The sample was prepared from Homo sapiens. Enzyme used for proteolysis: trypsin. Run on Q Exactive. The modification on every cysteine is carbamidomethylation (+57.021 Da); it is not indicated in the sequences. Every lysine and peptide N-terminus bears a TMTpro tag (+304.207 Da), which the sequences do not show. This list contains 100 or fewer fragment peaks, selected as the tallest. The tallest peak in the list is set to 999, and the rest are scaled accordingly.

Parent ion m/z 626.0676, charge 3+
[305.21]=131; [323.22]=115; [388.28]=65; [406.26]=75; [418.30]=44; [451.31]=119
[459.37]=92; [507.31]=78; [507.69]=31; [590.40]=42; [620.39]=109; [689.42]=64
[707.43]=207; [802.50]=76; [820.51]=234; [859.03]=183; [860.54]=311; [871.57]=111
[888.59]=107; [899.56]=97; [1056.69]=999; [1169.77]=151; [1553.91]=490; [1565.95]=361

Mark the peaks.
451.31 is y1 +K; 888.59 is y5; 1056.69 is y7 +PA; 1169.77 is y8 +L; 406.26 is b1 +T; 507.31 is b2 +T; 620.39 is b3 +L; 707.43 is b4 +S; 820.51 is b5 +L; 871.57 is y5-17; 689.42 is b4-18; 802.50 is b5-18; 899.56 is b6-18; 305.21 is tag ion

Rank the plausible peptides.
TTLSLPAPAIRK
Reliability: 0.99

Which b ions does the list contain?
b1, b2, b3, b4 and b5.

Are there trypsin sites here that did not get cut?
1 altogether: after R11.

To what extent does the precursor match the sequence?
Calc. m/z 626.0674, error +0.4 ppm.

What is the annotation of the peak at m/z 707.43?
Assignment for m/z 707.43: b4, i.e. the first 4 residues (TTLS), charge 1+.